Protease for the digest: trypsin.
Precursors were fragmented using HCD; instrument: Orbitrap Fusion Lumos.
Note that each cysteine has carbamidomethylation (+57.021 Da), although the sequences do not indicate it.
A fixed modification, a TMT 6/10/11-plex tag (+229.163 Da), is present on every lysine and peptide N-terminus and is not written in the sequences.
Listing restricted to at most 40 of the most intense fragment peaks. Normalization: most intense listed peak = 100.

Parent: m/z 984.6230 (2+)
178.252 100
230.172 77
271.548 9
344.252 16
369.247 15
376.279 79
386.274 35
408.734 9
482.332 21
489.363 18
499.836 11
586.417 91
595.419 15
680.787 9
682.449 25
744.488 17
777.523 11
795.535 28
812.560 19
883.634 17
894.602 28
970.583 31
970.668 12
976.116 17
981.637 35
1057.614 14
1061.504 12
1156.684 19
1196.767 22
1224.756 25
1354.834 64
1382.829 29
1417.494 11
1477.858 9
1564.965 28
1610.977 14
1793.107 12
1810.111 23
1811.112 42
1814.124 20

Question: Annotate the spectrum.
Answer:
* 376.279 = y_1+ +K
* 489.363 = y_2+ +I
* 586.417 = y_3+ +P
* 744.488 = y_5+ +SA
* 970.583 = y_7+ +PE
* 1057.614 = y_8+ +S
* 1156.684 = y_9+ +V
* 386.274 = b_1+ +R
* 812.560 = b_5+
* 499.836 = b_7++ +VS
* 1224.756 = b_9+ +PE
* 1382.829 = b_11+ +SA
* 1564.965 = y_13-H2O+
* 482.332 = b_2-NH3+
* 595.419 = b_3-NH3+
* 682.449 = b_4-NH3+
* 795.535 = b_5-NH3+
* 894.602 = b_6-NH3+
* 981.637 = b_7-NH3+
* 1196.767 = a_9+
* 1354.834 = a_11+
* 976.116 = prec-NH3++
* 230.172 = intact tag

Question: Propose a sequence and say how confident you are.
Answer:
- RIISIVSPESAPIK (99%)

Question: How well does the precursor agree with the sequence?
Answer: The mass error is +6.6 ppm, as the calculated m/z is 984.6165.

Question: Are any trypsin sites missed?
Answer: Number missed: 1, directly after R1.

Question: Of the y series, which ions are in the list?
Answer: y1, y2, y3, y5, y7, y8 and y9.

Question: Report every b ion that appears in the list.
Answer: b1, b5, b7, b9 and b11.